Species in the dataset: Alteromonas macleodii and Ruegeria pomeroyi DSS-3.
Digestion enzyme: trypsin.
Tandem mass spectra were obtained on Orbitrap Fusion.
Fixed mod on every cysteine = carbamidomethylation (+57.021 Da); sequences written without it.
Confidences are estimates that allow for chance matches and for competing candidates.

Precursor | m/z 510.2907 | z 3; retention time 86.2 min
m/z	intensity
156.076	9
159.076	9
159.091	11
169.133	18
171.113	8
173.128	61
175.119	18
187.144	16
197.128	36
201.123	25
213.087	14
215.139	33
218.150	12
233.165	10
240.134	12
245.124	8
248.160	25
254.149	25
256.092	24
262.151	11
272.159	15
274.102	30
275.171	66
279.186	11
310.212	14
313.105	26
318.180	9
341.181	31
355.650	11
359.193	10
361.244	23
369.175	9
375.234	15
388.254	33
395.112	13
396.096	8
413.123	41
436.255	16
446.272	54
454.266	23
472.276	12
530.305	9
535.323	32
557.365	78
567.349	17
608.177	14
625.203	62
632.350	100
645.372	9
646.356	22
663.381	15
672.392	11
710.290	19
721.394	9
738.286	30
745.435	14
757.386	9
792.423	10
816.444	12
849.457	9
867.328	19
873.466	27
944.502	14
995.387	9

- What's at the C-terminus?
  Lysine (K).

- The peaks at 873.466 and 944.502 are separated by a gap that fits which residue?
  Subtraction gives 71.036, which matches the residue mass of alanine (A) (71.037).

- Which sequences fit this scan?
  TVGTLLAGGSDPVITK
Match confidence: firm, 99%
Other possibilities: n/a

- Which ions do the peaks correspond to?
  y5 557.365, a2 173.128, b4-H2O 341.181, y9 873.466, y2 248.160, int. GTL-H2O 254.149, b2 201.123, b5-H2O 454.266, y3 361.244, b6-H2O 567.349, int. GTL 272.159, y10 944.502, int. PVI 310.212, b3-H2O 240.134, y8 816.444, b5 472.276, y5^2 279.186, y6 672.392, b4 359.193
Another precursor seems to contribute: CDHPDIEQFIGAK, 3+, precursor 510.57. Ions: y2 218.150, y3 275.171, y4 388.254, b3 413.123, y5 535.323, b5 625.203, y6 663.381, b6 738.286, y7 792.423, b7 867.328, b8 995.387